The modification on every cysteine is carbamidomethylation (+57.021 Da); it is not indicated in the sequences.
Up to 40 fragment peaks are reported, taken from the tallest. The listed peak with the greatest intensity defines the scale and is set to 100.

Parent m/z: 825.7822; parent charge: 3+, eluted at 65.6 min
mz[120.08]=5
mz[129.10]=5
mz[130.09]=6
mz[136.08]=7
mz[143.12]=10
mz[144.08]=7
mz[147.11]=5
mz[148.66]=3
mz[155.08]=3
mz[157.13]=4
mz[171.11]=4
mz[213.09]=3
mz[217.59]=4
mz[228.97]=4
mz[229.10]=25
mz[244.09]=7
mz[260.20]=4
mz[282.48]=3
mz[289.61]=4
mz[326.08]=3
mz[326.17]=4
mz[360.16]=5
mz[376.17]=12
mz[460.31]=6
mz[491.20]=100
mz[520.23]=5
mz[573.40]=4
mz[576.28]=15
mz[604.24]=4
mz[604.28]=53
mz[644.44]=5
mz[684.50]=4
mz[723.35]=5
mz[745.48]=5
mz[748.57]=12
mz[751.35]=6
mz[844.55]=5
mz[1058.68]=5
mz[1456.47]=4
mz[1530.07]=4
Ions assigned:
y1 147.11
y2 260.20
y4 460.31
y5 573.40
y6 644.44
y7 745.48
y8 844.55
y10 1058.68
b2 171.11
y1-H2O 129.10
y1-NH3 130.09
a2 143.12
Y immonium 136.08
Possible identities:
#1 AVQDAAAGDYAAAIETLVTAISLIK 90%
Modifications: none | Chemical formula: C110H183N27O37 | Monoisotopic mass: 2474.3268 Da | Explained intensity: 19% | Observed mass: 2474.325 Da

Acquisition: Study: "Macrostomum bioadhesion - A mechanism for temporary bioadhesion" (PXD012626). The sample comes from Macrostomum lignano. Conditions of this sample: strain: DV1. Digestion: trypsin. Peptides were fragmented with HCD and the spectra were recorded on Q Exactive.